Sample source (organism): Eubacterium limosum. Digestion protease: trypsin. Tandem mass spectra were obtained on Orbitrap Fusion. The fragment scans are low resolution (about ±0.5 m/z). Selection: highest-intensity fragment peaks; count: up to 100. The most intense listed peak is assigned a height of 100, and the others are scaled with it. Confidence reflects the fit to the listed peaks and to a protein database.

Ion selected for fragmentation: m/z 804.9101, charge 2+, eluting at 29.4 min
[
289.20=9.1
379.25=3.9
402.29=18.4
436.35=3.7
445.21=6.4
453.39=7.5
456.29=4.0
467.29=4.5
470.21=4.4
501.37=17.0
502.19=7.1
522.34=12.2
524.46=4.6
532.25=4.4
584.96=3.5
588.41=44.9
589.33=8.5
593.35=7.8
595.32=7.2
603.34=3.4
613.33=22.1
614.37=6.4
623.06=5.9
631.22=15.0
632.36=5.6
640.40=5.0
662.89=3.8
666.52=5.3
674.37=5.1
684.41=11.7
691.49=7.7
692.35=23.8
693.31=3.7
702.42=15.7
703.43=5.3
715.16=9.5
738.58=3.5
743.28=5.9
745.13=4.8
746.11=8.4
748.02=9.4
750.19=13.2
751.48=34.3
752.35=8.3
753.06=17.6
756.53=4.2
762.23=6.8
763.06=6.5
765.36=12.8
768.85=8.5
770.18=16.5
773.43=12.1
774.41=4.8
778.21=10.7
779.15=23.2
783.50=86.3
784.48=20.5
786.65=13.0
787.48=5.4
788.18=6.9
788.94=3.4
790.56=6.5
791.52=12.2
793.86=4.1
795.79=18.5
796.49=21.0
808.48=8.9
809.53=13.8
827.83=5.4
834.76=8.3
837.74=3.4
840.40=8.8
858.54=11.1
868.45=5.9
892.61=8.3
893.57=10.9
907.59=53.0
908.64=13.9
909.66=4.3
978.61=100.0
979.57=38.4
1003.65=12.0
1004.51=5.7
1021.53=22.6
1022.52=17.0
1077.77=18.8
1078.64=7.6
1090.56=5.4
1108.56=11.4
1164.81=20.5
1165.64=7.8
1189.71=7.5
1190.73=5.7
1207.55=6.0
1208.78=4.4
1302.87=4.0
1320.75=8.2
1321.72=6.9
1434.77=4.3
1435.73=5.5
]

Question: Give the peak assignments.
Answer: y2 +NR = 289.20; y3 +L = 402.29; y4 +V = 501.37; y5 +S = 588.41; y6 +Y = 751.48; y7 +G = 808.48; y8 +V = 907.59; y9 +A = 978.61; y10 +V = 1077.77; y11 +S = 1164.81; y12 2+ +C(+57.02) = 662.89; y13 2+ +G = 691.49; y14 2+ +L = 748.02; b5 = 445.21; b6 +S = 532.25; b7 +V = 631.22; b8 +A = 702.42; b10 +VG = 858.54; b11 +Y = 1021.53; b12 +S = 1108.56; b13 +V = 1207.55; b14 +L = 1320.75; b15 +N = 1434.77; y7-H2O = 790.56; y7-NH3 = 791.52; b7-H2O = 613.33; b8-H2O = 684.41; b9-H2O = 783.50; b10-H2O = 840.40; b12-H2O = 1090.56; b13-H2O = 1189.71; b14-H2O = 1302.87; a7 = 603.34; a8 = 674.37; a9 = 773.43; precursor-H2O 2+ = 795.79; y4 isotope = 502.19; y5 isotope = 589.33; b7 isotope = 632.36; b8 isotope = 703.43; y6 isotope = 752.35; b9-H2O isotope = 784.48; y8 isotope = 908.64; y9 isotope = 979.57; b11 isotope = 1022.52; y10 isotope = 1078.64; y11 isotope = 1165.64; b13-H2O isotope = 1190.73; b14 isotope = 1321.72

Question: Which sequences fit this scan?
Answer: GGLGC(+57.02)SVAVGYSVLNR (99%)

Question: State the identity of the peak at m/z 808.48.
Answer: Peak m/z 808.48 -> y7: the last 7 residues (GYSVLNR), charge 1+.